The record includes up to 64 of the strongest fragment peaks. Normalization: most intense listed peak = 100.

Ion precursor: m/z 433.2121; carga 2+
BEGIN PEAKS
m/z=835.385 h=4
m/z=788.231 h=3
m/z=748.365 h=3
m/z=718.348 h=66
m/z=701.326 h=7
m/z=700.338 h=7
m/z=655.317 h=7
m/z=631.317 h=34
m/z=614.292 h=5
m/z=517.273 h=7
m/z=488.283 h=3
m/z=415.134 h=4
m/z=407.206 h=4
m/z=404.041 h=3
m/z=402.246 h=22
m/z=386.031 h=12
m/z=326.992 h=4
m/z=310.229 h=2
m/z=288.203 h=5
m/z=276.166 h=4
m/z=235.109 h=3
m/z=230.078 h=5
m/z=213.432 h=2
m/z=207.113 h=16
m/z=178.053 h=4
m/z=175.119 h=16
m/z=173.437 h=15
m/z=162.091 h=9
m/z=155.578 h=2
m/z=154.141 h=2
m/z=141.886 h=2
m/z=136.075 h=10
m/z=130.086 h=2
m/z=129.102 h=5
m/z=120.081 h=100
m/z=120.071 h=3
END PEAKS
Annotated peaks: 175.119 y1; 288.203 y2; 402.246 y3; 517.273 y4; 631.317 y5; 718.348 y6; 235.109 b2; 614.292 y5-NH3; 700.338 y6-H2O; 701.326 y6-NH3; 207.113 a2; 230.078 internal-ND; 120.081 Imm-F
Peptide candidates: {"FSNDNIR": "99%"}
Modified residues: none
Molecular formula: C36H56N12O13
Monoisotopic mass: 864.4090 Da
Mass error: +0.8 ppm
Intensity explained: 73%
Backbone bonds with an ion: 6 of 6
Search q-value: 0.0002
Measured neutral mass: 864.410 Da

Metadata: Sampled organism(s): Mus musculus. Sample details: material: testis lysate; treatment: SLX/SLXL1 antibody immunoprecipitation. Proteins were proteolysed with trypsin. Peptide fragmentation: HCD.